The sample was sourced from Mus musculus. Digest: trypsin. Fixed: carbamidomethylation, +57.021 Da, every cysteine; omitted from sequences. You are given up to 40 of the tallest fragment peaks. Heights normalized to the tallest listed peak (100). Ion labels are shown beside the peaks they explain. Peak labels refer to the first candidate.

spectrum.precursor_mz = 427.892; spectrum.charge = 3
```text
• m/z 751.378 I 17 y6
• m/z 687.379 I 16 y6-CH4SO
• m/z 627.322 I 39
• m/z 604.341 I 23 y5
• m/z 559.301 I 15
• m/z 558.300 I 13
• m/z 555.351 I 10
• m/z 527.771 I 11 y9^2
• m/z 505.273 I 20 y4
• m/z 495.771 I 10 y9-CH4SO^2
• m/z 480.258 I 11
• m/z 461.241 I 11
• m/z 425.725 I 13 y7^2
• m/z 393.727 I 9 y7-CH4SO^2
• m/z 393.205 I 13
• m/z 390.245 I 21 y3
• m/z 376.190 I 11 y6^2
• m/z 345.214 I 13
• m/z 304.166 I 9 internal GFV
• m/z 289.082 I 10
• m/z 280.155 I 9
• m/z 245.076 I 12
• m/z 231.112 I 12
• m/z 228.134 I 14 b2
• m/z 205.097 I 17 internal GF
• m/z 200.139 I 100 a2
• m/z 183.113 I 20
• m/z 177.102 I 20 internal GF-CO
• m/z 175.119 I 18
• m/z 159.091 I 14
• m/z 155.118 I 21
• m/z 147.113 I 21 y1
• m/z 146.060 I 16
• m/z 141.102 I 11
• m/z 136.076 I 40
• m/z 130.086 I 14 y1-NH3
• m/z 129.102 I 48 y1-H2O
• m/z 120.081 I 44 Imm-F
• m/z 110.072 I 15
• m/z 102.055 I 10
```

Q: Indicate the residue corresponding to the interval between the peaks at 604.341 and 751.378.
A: Subtraction gives 147.037, which matches the residue mass of methionine (M) with oxidation (147.035).

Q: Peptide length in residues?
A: Its length is 11 residues.

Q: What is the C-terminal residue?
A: It is lysine (K).

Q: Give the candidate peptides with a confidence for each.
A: NIGFVM[Oxidation]VDSRK
Confidence: 99%

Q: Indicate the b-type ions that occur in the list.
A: b2.

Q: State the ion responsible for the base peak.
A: The ion a2 gives the peak at m/z 200.139; it corresponds to the first 2 residues (NI), charge 1+, minus CO.